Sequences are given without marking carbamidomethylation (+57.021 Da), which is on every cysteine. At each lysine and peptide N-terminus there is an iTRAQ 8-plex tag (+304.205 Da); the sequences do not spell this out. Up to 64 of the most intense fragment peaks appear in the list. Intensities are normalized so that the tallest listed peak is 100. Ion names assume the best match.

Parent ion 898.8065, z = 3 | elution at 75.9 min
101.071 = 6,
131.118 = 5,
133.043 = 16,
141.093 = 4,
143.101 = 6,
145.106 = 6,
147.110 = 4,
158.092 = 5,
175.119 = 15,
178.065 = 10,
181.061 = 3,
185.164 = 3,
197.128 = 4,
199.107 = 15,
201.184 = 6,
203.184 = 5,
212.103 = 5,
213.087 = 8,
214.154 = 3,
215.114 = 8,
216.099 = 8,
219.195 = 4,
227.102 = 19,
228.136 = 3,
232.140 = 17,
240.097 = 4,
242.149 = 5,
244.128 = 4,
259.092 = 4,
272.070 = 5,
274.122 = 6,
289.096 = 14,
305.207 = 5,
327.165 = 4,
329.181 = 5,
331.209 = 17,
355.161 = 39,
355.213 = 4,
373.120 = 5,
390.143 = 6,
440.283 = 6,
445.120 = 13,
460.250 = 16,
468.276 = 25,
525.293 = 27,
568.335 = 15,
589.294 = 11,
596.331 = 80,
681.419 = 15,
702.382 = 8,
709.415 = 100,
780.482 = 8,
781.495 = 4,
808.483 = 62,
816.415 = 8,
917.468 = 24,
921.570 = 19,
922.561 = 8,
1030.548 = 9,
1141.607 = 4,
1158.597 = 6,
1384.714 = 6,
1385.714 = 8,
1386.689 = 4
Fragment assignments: [(101.071, "Imm-Q"), (133.043, "Imm-C(cam)"), (158.092, "y1-NH3"), (175.119, "y1"), (199.107, "int. TP"), (214.154, "int. QI-CO"), (215.114, "y2-NH3"), (216.099, "int. TN"), (227.102, "int. PE"), (228.136, "int. NL"), (232.140, "y2"), (242.149, "int. QI"), (259.092, "int. EE"), (274.122, "int. IC"), (289.096, "int. CQ"), (305.207, "tag ion"), (327.165, "int. QTP"), (329.181, "int. ITN"), (331.209, "y3"), (355.161, "int. PEQ"), (390.143, "int. CQT"), (440.283, "a1"), (460.250, "y4"), (468.276, "b1"), (525.293, "b2"), (568.335, "a3"), (589.294, "y5"), (596.331, "b3"), (681.419, "a4"), (702.382, "y6"), (709.415, "b4"), (780.482, "a5"), (781.495, "a5 13C"), (808.483, "b5"), (816.415, "y7"), (917.468, "y8"), (921.570, "b6"), (922.561, "b6 13C"), (1030.548, "y9"), (1141.607, "y10-NH3"), (1158.597, "y10"), (1384.714, "y12"), (1385.714, "y12 13C")]
Assignment: YGALVICQTPEQITNLEEVGR
Confidence: firm, 99%
Other candidates: none close
PTMs: only the fixed ones | Elemental formula: C110[13C]7H192N31[15N]O38S | Calculated monoisotopic mass: 2693.4001 Da | Protein: Elongation factor Ts, mitochondrial (Tsfm, Q9QYU2) | Position in protein: 233-253 | Precursor neutral mass: 2693.398 Da | Order not shown by the fragments: C7-T9, P10-E11

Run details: Origin (species): Rattus rattus. Rat INS-1E insulinoma cells were treated with palmitate or thapsigargin over a time course (0, 4, 16, 24 h) in biological duplicate, each set labelled with iTRAQ 8-plex. The study maps the beta-cell proteome response to lipotoxicity and ER stress. The sample: material: INS-1E insulinoma cells; strain: INS-1E. Proteins were digested with trypsin. Measured on LTQ Orbitrap Velos (HCD).